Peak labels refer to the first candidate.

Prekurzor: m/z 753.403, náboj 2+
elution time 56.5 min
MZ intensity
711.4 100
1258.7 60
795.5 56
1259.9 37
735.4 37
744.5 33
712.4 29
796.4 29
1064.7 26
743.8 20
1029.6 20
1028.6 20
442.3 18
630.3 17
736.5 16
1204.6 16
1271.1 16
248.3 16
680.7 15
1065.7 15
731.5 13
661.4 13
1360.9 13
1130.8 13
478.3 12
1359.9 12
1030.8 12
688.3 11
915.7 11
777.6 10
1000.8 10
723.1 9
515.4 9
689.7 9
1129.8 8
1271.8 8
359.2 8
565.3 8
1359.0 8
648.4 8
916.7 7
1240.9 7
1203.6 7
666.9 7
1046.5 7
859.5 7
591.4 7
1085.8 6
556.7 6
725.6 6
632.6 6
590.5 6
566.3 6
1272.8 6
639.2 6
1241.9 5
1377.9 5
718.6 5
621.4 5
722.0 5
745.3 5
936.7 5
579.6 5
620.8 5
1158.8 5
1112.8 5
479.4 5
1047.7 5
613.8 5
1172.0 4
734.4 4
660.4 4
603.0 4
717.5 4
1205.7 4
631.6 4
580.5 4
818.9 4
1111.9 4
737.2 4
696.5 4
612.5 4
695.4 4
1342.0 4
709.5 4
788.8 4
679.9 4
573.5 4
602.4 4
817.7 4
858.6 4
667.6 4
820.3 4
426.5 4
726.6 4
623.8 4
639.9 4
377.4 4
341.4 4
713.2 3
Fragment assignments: 248.3: y2, 359.2: y3-H2O, 377.4: y3, 442.3: b4, 478.3: y4, 479.4: y4 iso1, 591.4: y5, 648.4: y6, 661.4: y12++, 680.7: b13++, 711.4: b7, 712.4: b7 iso1, 744.5: p-H2O++, 795.5: y7, 796.4: y7 iso1, 858.6: b8, 1028.6: b10, 1064.7: y10, 1065.7: y10 iso1, 1129.8: b11, 1203.6: y11-NH3, 1258.7: b12, 1259.9: b12 iso1
Potential peptides:
1. LATRPGDFGLTETK [99%]
Modified residues: none; Share of listed intensity explained: 48%

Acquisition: The sample is from Myxococcus xanthus DK 1622. The sample: strain: DK1622; material: colony cells from interaction zone; medium: CTT agar (1.5%); pairing: wild type with wild type (non-boundary); genotype: wild type. Peptides were produced with trypsin as the protease. The fragmentation method was CID, and the measurements were made on LTQ Orbitrap Velos. Fragment masses are of low resolution, good to about 0.5 m/z.